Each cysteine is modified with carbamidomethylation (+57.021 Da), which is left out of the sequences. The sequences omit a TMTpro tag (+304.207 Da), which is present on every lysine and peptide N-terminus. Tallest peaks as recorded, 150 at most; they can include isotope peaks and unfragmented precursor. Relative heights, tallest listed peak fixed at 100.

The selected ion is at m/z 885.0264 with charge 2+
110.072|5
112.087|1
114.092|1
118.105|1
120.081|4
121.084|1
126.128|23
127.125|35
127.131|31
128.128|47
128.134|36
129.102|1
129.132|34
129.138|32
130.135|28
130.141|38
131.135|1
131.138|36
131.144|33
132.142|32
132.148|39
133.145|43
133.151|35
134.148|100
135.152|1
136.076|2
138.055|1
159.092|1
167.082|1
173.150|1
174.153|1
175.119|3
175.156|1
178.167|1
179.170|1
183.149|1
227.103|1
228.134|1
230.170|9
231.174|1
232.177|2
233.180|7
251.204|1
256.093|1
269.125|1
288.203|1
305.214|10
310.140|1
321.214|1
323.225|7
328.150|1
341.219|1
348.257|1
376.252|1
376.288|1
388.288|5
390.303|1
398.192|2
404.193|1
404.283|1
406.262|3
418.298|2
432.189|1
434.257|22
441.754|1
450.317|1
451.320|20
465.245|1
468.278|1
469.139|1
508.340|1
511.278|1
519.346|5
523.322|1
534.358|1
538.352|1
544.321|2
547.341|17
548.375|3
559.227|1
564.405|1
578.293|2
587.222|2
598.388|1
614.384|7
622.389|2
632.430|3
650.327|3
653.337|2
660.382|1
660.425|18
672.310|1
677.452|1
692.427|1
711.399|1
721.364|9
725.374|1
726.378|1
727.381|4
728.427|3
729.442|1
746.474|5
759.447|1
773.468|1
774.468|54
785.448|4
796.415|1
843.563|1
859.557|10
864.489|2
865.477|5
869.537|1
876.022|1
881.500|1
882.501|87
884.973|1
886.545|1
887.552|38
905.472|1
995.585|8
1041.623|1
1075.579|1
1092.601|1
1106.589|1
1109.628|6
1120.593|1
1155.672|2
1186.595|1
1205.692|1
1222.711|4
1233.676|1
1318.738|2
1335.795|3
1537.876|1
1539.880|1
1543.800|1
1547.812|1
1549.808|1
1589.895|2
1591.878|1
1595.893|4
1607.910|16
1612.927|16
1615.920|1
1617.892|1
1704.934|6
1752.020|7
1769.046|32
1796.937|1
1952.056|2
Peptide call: ELLNIPGNYK, high
Calculated mass: 1768.0380 Da
Error: +0.1 ppm
Cleavages seen: 9 of 9
Protein: Phosphoserine aminotransferase (PSAT1, A0A9F2R603)
Position in protein: 62-71
Organism: Python bivittatus
Neutral mass: 1768.038 Da
Order taken from the database: none
Marked peaks: 126.128 is reporter, 127.125 is reporter, 127.131 is reporter, 128.128 is reporter, 128.134 is reporter, 129.132 is reporter, 129.138 is reporter, 130.135 is reporter, 130.141 is reporter, 131.135 is reporter, 131.138 is reporter, 131.144 is reporter, 132.142 is reporter, 132.148 is reporter, 133.145 is reporter, 133.151 is reporter, 134.148 is reporter, 135.152 is reporter, 136.076 is imm. Y, 228.134 is int(LN), 269.125 is int(PGN), 305.214 is cleaved tag, 341.219 is int(LLN), 406.262 is a1, 432.189 is int(PGNY), 434.257 is b1, 441.754 is y5++, 451.320 is y1, 519.346 is a2, 547.341 is b2, 614.384 is y2, 632.430 is a3, 660.425 is b3, 711.399 is y3-NH3, 728.427 is y3, 746.474 is a4, 774.468 is b4, 785.448 is y4, 859.557 is a5, 865.477 is y5-NH3, 869.537 is b5-H2O, 876.022 is precursor-H2O++, 882.501 is y5, 887.552 is b5, 995.585 is y6, 1041.623 is b7, 1092.601 is y7-NH3, 1109.628 is y7, 1155.672 is b8, 1205.692 is y8-NH3, 1222.711 is y8, 1318.738 is b9, 1335.795 is y9, 1769.046 is precursor

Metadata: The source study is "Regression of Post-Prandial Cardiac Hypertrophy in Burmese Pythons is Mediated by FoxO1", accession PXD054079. The sample material stems from Python bivittatus. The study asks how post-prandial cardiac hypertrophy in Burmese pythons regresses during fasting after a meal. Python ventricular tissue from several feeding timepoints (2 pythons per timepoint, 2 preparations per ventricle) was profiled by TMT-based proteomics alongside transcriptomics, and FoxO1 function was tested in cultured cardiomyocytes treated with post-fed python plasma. Sample details: material: heart ventricle tissue; mixed: pooled feeding timepoints (TMT multiplex). Digestion enzyme: trypsin. Instrument of acquisition: Q Exactive HF-X. Charge deconvolution was applied to those fragments whose charge was readable.